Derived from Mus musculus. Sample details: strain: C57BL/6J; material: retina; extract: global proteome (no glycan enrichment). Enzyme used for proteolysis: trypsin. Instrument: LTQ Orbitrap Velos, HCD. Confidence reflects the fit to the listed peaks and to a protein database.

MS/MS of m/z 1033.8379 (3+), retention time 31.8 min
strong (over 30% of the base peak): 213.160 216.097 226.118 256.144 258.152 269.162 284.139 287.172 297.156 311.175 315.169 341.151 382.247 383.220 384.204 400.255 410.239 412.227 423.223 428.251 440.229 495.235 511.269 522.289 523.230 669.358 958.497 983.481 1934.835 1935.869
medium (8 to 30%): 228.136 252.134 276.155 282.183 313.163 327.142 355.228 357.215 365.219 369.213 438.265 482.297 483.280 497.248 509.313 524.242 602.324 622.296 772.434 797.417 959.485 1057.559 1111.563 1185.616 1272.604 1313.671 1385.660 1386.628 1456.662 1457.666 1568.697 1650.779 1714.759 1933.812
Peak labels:
276.155,y(2)+
423.223,y(3)+
522.289,y(4)+
669.358,y(5)+
797.417,y(6)+
983.481,y(8)+
1111.563,y(9)+
1386.628,y(11)+
1457.666,y(12)+
1714.759,y(14)+
1934.835,y(16)+
216.097,b(3)+
315.169,b(4)+
428.251,b(5)+
1568.697,y(13)-NH3+
297.156,b(4)-H2O+
410.239,b(5)-H2O+
509.313,b(6)-H2O+
287.172,a(4)+
400.255,a(5)+
226.118,int(AGP)
357.215,int(GSVL)
440.229,int(GPWV)
Candidate: AGSVLVQAGPWVGYEQAN[Deamidated]C[Carbamidomethyl]KGEQFVFEK
Chance of being right: 0.90
Close rivals: none in contention
Modified residues: deamidation on N18 and carbamidomethylation on C19; Chemical formula: C140H207N35O43S; Theoretical neutral mass: 3098.4808 Da; Species: Mus musculus; Observed mass: 3098.492 Da; Stretches of unproven order: A1-S3, V6-V12, G13-Y14, E15-Q16, N18-C19, G21-E22, E27-K28